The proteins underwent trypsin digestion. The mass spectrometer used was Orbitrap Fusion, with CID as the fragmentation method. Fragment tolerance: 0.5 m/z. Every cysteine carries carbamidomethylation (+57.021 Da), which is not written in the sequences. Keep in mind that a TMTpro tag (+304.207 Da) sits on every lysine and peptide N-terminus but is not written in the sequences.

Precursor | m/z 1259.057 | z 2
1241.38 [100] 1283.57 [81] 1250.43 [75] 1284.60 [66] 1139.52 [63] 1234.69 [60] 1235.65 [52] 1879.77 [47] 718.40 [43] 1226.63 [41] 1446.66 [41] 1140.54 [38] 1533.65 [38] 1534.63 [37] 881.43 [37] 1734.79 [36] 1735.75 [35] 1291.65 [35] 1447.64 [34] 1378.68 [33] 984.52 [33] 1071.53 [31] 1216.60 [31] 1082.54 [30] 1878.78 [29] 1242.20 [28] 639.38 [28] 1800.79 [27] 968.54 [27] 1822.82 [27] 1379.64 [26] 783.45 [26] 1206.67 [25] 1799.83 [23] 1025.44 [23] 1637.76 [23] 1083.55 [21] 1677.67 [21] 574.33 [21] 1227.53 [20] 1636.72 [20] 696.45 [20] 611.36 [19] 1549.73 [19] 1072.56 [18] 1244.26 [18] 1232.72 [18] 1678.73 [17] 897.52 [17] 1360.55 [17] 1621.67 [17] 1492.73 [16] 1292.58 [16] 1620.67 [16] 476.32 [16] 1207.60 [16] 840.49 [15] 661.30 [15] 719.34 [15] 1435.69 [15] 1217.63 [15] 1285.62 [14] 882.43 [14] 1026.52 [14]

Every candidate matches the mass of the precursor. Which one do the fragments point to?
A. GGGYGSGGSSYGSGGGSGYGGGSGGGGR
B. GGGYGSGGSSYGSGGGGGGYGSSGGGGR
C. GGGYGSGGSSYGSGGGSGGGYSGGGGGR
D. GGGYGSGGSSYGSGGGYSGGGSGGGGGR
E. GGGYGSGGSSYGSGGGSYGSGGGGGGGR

Selected: E, GGGYGSGGSSYGSGGGSYGSGGGGGGGR. Matching b and y ions: 29 for A, 26 for B, 28 for C, 29 for D and 32 for E.

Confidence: 99%
Annotated peaks:
ion	m/z
b3	476.32
y8	574.33
a4	611.36
b4	639.38
y9	661.30
b5	696.45
y10	718.40
y10 13C	719.34
b6	783.45
b7	840.49
y11	881.43
y11 13C	882.43
b8	897.52
y12	968.54
b9	984.52
y13	1025.44
y13 13C	1026.52
b10	1071.53
b10 13C	1072.56
y14	1082.54
y14 13C	1083.55
y15	1139.52
y15 13C	1140.54
a11	1206.67
b11-H2O	1216.60
b11-H2O 13C	1217.63
y16	1226.63
y16 13C	1227.53
b11	1234.69
b11 13C	1235.65
precursor-H2O++	1250.43
y17	1283.57
y17 13C	1284.60
b12	1291.65
b12 13C	1292.58
b13-H2O	1360.55
b13	1378.68
b13 13C	1379.64
b14	1435.69
y18	1446.66
y18 13C	1447.64
b15	1492.73
y19	1533.65
y19 13C	1534.63
b16	1549.73
y20	1620.67
y20 13C	1621.67
b17	1636.72
b17 13C	1637.76
y21	1677.67
y21 13C	1678.73
y22	1734.79
y22 13C	1735.75
b18	1799.83
b18 13C	1800.79
y24	1878.78